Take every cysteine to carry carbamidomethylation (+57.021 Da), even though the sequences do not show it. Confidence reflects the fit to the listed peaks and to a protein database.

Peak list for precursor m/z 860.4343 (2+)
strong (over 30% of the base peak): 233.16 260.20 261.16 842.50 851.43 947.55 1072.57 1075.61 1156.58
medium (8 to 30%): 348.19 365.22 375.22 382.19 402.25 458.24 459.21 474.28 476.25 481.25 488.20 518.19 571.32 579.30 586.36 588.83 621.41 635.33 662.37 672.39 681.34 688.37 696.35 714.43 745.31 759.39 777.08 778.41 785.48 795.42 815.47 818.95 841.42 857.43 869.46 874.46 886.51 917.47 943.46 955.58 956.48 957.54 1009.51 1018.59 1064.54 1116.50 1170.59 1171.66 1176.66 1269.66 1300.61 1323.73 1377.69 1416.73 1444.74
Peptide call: QFGSDLDAATQALLNR
Confidence: very high
Modified residues: none | Chemical formula: C73H118N22O26 | Monoisotopic mass: 1718.8588 Da | Matched intensity: 24% | Cleavages seen: 8 of 15 | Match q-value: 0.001 | Cleavage: one end was not made by the enzyme | Stretches of unproven order: Q1-F2, G3-L6, A12-L13, L14-R16
Fragment matches: 851.43 = precursor-18^2, 1072.57 = y10, 957.54 = y9, 815.47 = y7, 886.51 = y8, 1444.74 = y14, 518.19 = b5-17, 1300.61 = b13-18, 586.36 = y5, 745.31 = b7-18, 402.25 = y3, 1116.50 = b11-18, 714.43 = y6

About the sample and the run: Species: Arabidopsis thaliana. Experimental condition: extract: IgG bead affinity purification, in-gel tryptic digest. Protein digestion was performed with trypsin. The mass spectrometer used for acquisition was maXis.